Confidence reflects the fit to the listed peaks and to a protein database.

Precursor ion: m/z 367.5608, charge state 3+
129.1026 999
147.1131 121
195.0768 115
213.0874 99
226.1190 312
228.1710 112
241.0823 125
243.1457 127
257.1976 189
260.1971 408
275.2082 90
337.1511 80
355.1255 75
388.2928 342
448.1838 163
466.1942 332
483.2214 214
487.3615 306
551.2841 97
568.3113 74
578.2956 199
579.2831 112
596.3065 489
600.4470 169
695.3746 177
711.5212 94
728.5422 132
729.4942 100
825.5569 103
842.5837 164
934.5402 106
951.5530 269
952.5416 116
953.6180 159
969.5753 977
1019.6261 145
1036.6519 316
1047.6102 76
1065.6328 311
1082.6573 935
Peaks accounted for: 260.20 y2, 388.29 y3, 487.36 y4, 600.45 y5, 728.54 y6, 842.58 y7, 969.58 b8, 711.52 y6-NH3, 825.56 y7-NH3, 953.62 y8-H2O, 241.08 b2-H2O, 355.13 b3-H2O, 483.22 b4-H2O, 596.31 b5-H2O, 695.37 b6-H2O, 952.54 b8-NH3, 228.17 VK internal, 243.15 NK internal, 257.20 KK internal
Peptide matches:
  EENKLVKKI, 0.99
PTMs: none
Molecular formula: C49H89N13O15
Calculated mass: 1099.6601 Da
Mass error: +0.4 ppm
Intensity explained: 47%
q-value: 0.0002
From protein: Septin-7 (SEPTIN7, Q16181)
Residues: 232-240
Order not shown by the fragments: none

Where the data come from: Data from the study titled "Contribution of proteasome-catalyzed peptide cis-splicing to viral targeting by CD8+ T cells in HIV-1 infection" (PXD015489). Derived from Homo sapiens. Conditions of this sample: strain: C8166; material: T cell line cells; treatment: HIV-1 IIIB infection; extract: HLA class I-bound peptides (W6/32 immunoprecipitation). The experiment did not involve protease digestion of the sample. Instrument of acquisition: Orbitrap Fusion Lumos.